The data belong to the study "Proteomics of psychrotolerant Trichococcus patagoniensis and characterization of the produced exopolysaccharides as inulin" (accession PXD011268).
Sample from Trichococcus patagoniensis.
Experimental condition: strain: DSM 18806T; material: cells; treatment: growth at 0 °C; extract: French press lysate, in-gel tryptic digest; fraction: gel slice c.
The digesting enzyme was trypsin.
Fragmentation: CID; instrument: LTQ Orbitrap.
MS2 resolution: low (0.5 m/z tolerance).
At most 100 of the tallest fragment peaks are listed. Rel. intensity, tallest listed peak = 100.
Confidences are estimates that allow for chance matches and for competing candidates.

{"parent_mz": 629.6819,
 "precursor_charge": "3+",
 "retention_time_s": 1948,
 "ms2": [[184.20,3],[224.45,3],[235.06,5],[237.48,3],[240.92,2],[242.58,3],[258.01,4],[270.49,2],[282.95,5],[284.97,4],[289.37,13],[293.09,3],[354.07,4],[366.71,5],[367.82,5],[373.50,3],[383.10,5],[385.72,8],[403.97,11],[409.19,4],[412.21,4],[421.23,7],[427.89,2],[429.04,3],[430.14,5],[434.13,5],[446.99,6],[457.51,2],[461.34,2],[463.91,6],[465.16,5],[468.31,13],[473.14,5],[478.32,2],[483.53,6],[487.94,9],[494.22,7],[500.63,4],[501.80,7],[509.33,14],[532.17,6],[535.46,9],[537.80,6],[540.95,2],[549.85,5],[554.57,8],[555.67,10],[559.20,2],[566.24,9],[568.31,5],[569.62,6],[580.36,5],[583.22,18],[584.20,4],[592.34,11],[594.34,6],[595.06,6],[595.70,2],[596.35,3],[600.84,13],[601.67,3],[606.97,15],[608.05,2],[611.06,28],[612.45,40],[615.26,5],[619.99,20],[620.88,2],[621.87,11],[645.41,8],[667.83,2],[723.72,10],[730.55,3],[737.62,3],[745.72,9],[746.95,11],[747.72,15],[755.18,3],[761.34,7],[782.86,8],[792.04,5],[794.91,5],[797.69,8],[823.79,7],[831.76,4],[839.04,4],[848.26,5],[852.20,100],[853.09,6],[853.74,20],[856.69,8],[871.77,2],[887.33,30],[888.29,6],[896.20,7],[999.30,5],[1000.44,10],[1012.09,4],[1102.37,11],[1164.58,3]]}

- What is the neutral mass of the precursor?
  1886.024 Da, from (m/z − 1.00728) × 3.

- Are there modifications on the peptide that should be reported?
  Negative.

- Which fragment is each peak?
  409.19 is y3, 745.72 is y13++, 794.91 is y14++, 852.20 is y16++, 887.33 is y17++, 592.34 is y17+++, 797.69 is b16++

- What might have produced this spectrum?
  {"LAGGVNVLVETAPEKDFK": 0.98}

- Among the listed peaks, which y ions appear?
  y3, y13, y14, y16 and y17.